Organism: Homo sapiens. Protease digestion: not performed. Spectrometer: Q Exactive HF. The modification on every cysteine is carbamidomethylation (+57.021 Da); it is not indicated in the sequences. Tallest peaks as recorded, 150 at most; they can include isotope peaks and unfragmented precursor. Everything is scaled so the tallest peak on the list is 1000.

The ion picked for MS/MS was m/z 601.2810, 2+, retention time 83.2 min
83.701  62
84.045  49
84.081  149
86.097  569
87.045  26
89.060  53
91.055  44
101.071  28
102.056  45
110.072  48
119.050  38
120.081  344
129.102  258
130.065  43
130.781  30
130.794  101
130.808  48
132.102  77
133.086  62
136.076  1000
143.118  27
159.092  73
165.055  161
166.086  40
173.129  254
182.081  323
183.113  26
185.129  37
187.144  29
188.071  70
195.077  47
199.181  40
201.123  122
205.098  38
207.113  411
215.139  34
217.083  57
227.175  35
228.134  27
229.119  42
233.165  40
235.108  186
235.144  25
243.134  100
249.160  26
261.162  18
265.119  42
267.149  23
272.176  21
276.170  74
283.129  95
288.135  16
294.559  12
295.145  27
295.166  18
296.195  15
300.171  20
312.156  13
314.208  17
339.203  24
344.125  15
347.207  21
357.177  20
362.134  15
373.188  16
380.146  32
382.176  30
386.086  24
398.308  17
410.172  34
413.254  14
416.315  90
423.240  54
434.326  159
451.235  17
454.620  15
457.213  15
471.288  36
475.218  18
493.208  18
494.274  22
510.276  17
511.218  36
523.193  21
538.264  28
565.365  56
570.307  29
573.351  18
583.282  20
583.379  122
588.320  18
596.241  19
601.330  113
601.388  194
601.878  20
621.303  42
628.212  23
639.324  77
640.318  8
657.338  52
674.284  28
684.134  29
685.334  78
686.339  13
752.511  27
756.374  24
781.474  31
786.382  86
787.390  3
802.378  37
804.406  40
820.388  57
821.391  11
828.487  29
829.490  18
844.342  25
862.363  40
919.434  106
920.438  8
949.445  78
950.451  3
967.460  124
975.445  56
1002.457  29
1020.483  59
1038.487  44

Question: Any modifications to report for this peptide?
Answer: None to report.

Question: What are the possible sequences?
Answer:
#1 YAFKFFDTY - confident

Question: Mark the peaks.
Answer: 136.076 [Y immonium], 207.113 [a2], 120.081 [F immonium], 182.081 [y1], 235.108 [b2], 84.081 [K-NH3 immonium], 967.460 [y7], 919.434 [b7], 283.129 [y2], 949.445 [y7-H2O], 639.324 [b5-H2O], 276.170 [FK internal], 1020.483 [b8], 820.388 [y6], 217.083 [DT internal], 423.240 [FKF internal], 657.338 [b5], 1038.487 [y8], 265.119 [y2-H2O], 804.406 [b6], 802.378 [y6-H2O], 511.218 [FFDT internal], 410.172 [FFD internal], 380.146 [y3-H2O], 382.176 [b3], 570.307 [FKFF internal], 538.264 [KFFD internal], 674.284 [y5-H2O], 295.145 [FF internal], 267.149 [FF-CO internal], 494.274 [AFKF internal], 347.207 [AFK internal], 510.276 [b4], 821.391 [y6 M+1], 640.318 [b5-NH3], 920.438 [b7 M+1], 950.451 [y7-H2O M+1]

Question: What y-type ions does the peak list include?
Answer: y1, y2, y6, y7 and y8.